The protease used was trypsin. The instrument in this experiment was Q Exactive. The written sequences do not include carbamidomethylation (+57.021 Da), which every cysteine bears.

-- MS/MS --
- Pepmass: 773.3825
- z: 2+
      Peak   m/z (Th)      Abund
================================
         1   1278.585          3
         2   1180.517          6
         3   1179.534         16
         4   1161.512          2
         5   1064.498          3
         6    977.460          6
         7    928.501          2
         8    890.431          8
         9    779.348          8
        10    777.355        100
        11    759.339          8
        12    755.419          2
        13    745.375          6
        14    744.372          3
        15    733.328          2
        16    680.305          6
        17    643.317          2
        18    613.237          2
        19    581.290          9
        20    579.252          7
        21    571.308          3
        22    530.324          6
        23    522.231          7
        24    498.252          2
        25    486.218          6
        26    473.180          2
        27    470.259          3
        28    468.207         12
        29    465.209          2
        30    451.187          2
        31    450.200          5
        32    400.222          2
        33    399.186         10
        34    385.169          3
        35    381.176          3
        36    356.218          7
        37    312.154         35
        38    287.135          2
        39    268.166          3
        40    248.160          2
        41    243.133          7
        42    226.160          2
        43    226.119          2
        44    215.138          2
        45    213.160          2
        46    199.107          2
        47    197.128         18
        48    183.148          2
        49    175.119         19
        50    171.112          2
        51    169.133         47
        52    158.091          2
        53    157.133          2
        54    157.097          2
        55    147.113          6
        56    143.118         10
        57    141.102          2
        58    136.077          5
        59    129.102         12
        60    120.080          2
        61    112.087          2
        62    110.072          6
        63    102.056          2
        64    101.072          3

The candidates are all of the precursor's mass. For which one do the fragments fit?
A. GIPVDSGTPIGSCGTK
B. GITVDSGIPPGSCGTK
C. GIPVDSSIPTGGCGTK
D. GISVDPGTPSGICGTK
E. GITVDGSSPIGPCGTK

It's C: GIPVDSSIPTGGCGTK.

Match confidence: 99%
Annotated peaks:
| m/z | ion |
|---|---|
| 147.113 | y1 |
| 248.160 | y2 |
| 465.209 | y4 |
| 522.231 | y5 |
| 579.252 | y6 |
| 680.305 | y7 |
| 777.355 | y8 |
| 890.431 | y9 |
| 977.460 | y10 |
| 1064.498 | y11 |
| 1179.534 | y12 |
| 1278.585 | y13 |
| 171.112 | b2 |
| 268.166 | b3 |
| 129.102 | y1-H2O |
| 759.339 | y8-H2O |
| 1161.512 | y12-H2O |
| 143.118 | a2 |
| 169.133 | int. PV-CO |
| 197.128 | int. PV |
| 199.107 | int. PT |
| 312.154 | int. PVD |
| 399.186 | int. PVDS |
| 473.180 | int. PTGGC |
| 486.218 | int. PVDSS |